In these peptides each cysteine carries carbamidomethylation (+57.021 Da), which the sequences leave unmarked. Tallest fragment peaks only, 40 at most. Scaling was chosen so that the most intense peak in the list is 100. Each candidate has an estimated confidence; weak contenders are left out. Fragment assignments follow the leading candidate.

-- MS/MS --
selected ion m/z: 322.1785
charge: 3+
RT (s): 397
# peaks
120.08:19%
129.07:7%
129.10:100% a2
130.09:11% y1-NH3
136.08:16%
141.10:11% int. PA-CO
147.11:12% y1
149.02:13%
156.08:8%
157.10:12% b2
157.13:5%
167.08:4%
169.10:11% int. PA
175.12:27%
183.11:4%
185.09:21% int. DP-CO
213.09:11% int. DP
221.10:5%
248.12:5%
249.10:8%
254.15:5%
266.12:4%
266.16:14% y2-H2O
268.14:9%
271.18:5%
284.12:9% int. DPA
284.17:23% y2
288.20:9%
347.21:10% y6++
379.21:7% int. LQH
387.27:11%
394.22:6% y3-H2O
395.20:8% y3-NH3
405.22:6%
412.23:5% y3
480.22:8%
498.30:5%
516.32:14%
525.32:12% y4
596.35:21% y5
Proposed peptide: GVDPALQHK - secure, 99%
Modified residues: none
Calculated monoisotopic mass: 963.5138 Da
Mass error: -0.1 ppm
Bonds covered: 7 of 8
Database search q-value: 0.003
Measured neutral mass: 963.514 Da
Stretches of unproven order: G1-V2

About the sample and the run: Digestion protease: trypsin. Run on Q Exactive HF, fragmented with HCD.